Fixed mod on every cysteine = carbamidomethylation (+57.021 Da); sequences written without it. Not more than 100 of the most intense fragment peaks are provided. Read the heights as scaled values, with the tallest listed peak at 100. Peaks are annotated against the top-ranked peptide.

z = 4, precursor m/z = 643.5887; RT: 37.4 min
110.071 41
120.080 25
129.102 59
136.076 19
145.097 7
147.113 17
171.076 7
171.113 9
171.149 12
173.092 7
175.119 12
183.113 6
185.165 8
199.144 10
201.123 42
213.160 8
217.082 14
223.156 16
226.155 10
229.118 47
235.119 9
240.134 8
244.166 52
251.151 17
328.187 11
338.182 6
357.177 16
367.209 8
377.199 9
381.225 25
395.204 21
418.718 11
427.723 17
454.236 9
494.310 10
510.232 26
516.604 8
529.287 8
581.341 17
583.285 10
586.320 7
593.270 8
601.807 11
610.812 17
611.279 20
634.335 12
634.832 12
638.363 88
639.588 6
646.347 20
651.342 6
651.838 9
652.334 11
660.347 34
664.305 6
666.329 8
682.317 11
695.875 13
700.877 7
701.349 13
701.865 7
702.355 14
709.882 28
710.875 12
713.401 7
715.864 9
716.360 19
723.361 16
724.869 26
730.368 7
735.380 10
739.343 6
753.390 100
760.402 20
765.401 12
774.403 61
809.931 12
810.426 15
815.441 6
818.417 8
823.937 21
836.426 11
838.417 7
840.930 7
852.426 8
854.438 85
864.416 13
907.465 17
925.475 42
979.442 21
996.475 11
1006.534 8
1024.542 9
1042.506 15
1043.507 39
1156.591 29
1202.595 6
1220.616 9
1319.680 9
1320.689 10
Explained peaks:
110.07  imm. H
129.10  y1-H2O
136.08  imm. Y
145.10  int. AT-CO
147.11  y1
171.11  int. VA
171.15  int. VV-CO
173.09  int. AT
185.17  int. LV-CO
199.14  int. VV
201.12  a2
213.16  int. LV
217.08  int. TD
223.16  int. IH-CO
226.16  y2-H2O
229.12  b2
235.12  int. HP
244.17  y2
251.15  int. IH
328.19  int. VVE
338.18  int. SIH
357.18  b3
377.20  y7^2
381.23  y3
395.20  int. GSIH
418.72  y8-H2O^2
427.72  y8^2
454.24  y9-H2O^2
494.31  y4
516.60  b13^3
581.34  y5
586.32  b5
601.81  b10-H2O^2
610.81  b10^2
638.36  y6
651.34  b11-H2O^2
651.84  b11-NH3^2
652.33  b11-NH3^2+i
660.35  b11^2
700.88  b12-H2O^2
701.35  b6
709.88  b12^2
735.38  y7-H2O
753.39  y7
765.40  b13-H2O^2
774.40  b13^2
823.94  b14^2
836.43  y8-H2O
854.44  y8
864.42  b7
907.47  y9-H2O
925.48  y9
979.44  b8
1006.53  y10-H2O
1024.54  y10
1220.62  b10
1319.68  b11
1320.69  b11+i
ID: VEQKTDYDKLVVEVATDGSIHPK (0.99)
Elemental formula: C113H183N29O39 | Error: +1.1 ppm | Backbone bonds with an ion: 19 of 22 | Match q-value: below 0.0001 | Organism: Prevotella intermedia | Stretches of unproven order: V1-E2, K4-T5, K9-L10

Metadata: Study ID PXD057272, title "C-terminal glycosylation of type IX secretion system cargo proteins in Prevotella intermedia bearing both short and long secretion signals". Source organism: Prevotella intermedia ATCC 25611 = DSM 20706. Sample details: strain: ATCC 25611; medium: brain-heart infusion and tryptic soy broth with hemin, vitamin K and cysteine; time: 24 h growth. Digestion: trypsin. MS used: Orbitrap Fusion Lumos.